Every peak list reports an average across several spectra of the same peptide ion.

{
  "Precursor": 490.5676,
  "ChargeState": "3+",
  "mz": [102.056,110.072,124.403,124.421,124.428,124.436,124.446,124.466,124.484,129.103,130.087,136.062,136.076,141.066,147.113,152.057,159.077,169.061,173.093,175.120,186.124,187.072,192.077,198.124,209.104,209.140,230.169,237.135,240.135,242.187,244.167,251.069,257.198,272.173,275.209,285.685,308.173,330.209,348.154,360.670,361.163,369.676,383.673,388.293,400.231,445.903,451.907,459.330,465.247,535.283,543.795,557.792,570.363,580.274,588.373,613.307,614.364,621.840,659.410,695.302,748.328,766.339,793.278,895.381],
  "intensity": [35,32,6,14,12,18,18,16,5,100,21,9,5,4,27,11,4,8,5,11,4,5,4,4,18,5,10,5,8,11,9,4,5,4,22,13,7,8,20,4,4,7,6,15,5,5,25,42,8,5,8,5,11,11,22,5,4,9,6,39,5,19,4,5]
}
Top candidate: EGVS[Phospho]KDDAEALKK
Assignment confidence: 99%
Formula: C58H101N16O26P
Theoretical neutral mass: 1468.6811 Da
Intensity explained: 47%
Bonds covered: 7 of 12
Source protein: Large ribosomal subunit protein bL12 (rplL, P0A7K2)
Protein positions: 97-109
Organism: Escherichia coli
Stretches of unproven order: E1-G2, V3-D7
Fragment ions: 147.113 [y1], 275.209 [y2], 388.293 [y3], 459.330 [y4], 230.169 [y4²⁺], 588.373 [y5], 659.410 [y6], 330.209 [y6²⁺], 187.072 [b2], 129.103 [y1-H2O], 130.087 [y1-NH3], 257.198 [y2-H2O], 570.363 [y5-H2O], 285.685 [y5-H2O²⁺], 543.795 [y10-H3PO4²⁺], 621.840 [y12-H3PO4²⁺], 169.061 [b2-H2O], 793.278 [b7-H2O], 613.307 [b12-H3PO4²⁺], 102.056 [a1], 159.077 [a2]

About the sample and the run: Derived from Escherichia coli. Fragmentation = HCD.